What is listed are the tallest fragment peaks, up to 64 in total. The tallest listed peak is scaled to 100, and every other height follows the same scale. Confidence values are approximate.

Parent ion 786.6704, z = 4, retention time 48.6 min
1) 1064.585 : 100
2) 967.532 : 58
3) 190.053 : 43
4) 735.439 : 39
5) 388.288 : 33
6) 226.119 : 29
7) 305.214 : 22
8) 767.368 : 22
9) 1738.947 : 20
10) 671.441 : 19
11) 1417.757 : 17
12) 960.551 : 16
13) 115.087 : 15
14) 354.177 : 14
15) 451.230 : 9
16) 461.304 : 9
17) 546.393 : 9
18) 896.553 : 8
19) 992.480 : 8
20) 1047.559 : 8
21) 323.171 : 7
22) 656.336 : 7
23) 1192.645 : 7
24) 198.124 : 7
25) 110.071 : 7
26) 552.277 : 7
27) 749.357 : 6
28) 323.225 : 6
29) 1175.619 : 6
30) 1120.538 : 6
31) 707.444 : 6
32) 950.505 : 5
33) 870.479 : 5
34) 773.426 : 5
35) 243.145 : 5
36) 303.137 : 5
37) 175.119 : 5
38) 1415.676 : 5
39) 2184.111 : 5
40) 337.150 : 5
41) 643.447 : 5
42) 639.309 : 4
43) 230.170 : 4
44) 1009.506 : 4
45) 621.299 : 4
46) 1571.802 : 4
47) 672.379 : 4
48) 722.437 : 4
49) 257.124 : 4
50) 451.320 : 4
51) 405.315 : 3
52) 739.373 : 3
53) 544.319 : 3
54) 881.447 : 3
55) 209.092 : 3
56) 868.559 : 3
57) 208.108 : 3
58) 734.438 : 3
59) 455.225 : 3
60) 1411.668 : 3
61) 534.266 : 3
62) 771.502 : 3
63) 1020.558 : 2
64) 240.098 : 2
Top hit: [Acetyl]-M[Oxidation]LK[TMTpro]PQPPQQTSQPQQPPPTQQAVAR
Confidence in the match: high, 99%
Not ruled out: none
Modifications: acetylation on the N-terminus, oxidation on M1 and a TMTpro tag on K3 | Backbone bonds with an ion: 13 of 24 | Residues whose order the peaks leave open: P4-Q5, P6-Q12, P13-Q14, Q21-A24
Assigned peaks: 175.119: y1, 190.053: b1, 198.124: internal PQ-CO, 226.119: internal PQ, 257.124: internal QQ, 303.137: b2, 305.214: cleaved tag, 323.171: internal PQP, 354.177: internal PQQ, 451.230: internal QPPQ, 455.225: internal PQQT, 544.319: y5, 546.393: internal LK[TMTpro], 552.277: internal PPQQT, 639.309: internal PPQQTS, 643.447: internal LK[TMTpro]P, 671.441: b3-CH4SO, 672.379: y6, 707.444: a3, 735.439: b3, 771.502: internal LK[TMTpro]PQ, 773.426: y7, 870.479: y8, 896.553: b5-CH4SO, 950.505: y9-NH3, 960.551: b5, 967.532: y9, 1047.559: y10-NH3, 1064.585: y10, 1175.619: y11-NH3, 1192.645: y11, 1417.757: y13, 2184.111: y20

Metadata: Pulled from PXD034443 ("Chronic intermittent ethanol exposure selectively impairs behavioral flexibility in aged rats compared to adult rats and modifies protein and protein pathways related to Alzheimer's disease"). organism=Rattus norvegicus. Recorded for this sample: material: hippocampus; time: young adult (8 weeks old at start); tmt mix: ethanol gavage and water gavage rats; fraction: 22. Proteins were digested with trypsin. These spectra were measured on Q Exactive HF.